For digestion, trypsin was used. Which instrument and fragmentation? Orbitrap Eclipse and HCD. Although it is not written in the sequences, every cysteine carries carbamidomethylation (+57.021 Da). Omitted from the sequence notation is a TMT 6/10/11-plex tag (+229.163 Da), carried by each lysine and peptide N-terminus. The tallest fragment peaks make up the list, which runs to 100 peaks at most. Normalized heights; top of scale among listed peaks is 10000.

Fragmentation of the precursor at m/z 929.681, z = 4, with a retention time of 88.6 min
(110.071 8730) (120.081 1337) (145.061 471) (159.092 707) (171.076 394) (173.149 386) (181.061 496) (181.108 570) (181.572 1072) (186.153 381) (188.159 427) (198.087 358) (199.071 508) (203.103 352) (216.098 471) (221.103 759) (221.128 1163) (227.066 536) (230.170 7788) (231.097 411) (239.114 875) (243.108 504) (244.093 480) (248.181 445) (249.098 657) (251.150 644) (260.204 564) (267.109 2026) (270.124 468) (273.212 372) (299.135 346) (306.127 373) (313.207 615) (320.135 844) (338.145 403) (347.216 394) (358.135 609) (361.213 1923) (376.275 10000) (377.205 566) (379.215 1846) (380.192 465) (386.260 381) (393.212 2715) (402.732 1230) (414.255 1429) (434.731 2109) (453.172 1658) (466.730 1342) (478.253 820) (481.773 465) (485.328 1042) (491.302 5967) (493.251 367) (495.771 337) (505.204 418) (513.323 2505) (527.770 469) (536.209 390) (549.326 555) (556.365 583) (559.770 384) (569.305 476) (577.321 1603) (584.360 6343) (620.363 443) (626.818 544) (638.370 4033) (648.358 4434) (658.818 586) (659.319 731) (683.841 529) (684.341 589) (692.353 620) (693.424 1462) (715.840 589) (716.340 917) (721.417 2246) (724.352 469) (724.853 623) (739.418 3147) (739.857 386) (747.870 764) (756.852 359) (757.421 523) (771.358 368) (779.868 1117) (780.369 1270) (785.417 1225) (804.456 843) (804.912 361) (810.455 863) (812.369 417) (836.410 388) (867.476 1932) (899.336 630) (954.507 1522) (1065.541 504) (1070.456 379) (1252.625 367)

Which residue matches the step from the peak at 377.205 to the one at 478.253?
Peak-to-peak difference 101.048; matches threonine (T), residue mass 101.048.

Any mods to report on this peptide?
Yes. Modification list: oxidation on M1 and oxidation on M6.

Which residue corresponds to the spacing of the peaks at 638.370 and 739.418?
Measured gap 101.048 versus residue mass 101.048: a match to threonine (T).

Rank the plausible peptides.
1) M(ox)TVAHM(ox)WFDNQIHEADTTEDQSGATFDK [high]

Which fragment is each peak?
imm H	110.071
imm F	120.081
internal SG	145.061
imm W	159.092
internal QS-H2O	198.087
internal TT	203.103
internal QS	216.098
tag ion	230.170
internal TE	231.097
internal HE-CO	239.114
internal NQ	243.108
internal DQ	244.093
internal HE-H2O	249.098
internal IH	251.150
internal HE	267.109
internal HEA-H2O	320.135
internal HEA	338.145
internal DNQ	358.135
y1	376.275
b1	377.205
internal IHE	380.192
b5²⁺	393.212
b2-CH4SO	414.255
internal HEAD	453.172
b6²⁺	466.730
b2	478.253
y2	491.302
internal NQIH	493.251
internal FDNQ	505.204
b3-CH4SO	513.323
a3	549.326
b7²⁺	559.770
b3	577.321
b4-CH4SO	584.360
y3-H2O	620.363
y3	638.370
b4	648.358
b5-CH4SO	721.417
y4	739.418
a5	757.421
b5	785.417
y5	810.455
y6	867.476
y7	954.507
y8-NH3	1065.541

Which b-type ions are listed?
b1, b2, b3, b4, b5, b6 and b7.

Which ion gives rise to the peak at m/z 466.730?
m/z 466.730: b6²⁺, the first 6 residues (MTVAHM), charge 2+.